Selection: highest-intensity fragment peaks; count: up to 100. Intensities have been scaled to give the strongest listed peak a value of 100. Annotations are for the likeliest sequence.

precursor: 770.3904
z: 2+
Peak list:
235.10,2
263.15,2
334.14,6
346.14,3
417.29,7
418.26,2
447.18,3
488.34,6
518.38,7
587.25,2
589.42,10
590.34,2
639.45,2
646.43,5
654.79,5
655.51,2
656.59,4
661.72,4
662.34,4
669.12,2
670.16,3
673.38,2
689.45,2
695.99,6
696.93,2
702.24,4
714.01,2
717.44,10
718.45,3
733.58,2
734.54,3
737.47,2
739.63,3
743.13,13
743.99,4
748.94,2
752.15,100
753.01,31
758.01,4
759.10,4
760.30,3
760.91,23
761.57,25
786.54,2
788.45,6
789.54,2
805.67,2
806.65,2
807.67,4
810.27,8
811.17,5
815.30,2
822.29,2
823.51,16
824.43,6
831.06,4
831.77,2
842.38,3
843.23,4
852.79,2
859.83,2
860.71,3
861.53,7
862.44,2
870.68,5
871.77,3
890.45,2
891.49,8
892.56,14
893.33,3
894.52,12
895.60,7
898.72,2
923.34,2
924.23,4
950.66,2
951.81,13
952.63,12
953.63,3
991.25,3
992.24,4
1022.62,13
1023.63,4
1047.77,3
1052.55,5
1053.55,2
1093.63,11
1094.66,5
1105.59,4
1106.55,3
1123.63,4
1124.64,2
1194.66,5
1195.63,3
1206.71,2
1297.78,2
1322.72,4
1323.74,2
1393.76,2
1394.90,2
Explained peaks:
y3	346.14
y4	417.29
y5	488.34
y6	589.42
y8	823.51
y9	894.52
y10	1022.62
y11	1093.63
y12	1206.71
b3	334.14
b4	447.18
b5	518.38
b6	646.43
b7	717.44
b8	788.45
b10	1052.55
b11	1123.63
b12	1194.66
b13	1322.72
b14	1393.76
y7-H2O	734.54
b11-H2O	1105.59
a7	689.45
precursor-H2O^2	761.57
y4 13C	418.26
y6 13C	590.34
b7 13C	718.45
b8 13C	789.54
y8 13C	824.43
y9 13C	895.60
y10 13C	1023.63
b10 13C	1053.55
y11 13C	1094.66
b11 13C	1124.64
b12 13C	1195.63
b13 13C	1323.74
b14 13C	1394.90
Candidate sequences:
  DFALAQAAYTAAQAK: 99%
Mods: none
Chemical formula: C69H106N18O22
Calculated monoisotopic mass: 1538.7729 Da
Precursor error: -4.3 ppm
Cleavages seen: 12 of 14
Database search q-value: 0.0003
Protein match: Uncharacterized protein (CHLRE_06g281050v5, A8J216)
Residues: 382-396
Observed mass: 1538.766 Da
Order not shown by the fragments: D1-A3

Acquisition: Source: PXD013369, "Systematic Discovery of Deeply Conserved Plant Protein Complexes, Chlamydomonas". The specimen is from Chlamydomonas reinhardtii. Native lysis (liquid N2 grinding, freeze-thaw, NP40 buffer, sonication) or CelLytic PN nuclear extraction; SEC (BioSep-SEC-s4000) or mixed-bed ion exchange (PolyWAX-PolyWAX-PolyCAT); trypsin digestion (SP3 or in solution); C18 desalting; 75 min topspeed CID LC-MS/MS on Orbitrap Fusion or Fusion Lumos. Conditions of this sample: run type: fraction series; strain: UTEX 2337 (cell wall-less); material: whole cells; extract: nuclear extract (CelLytic PN kit); method: size exclusion fractionation (BioSep-SEC-s4000), Orbitrap Fusion; fraction: 34. The sample was digested using trypsin. Fragment m/z values are accurate only to about 0.5.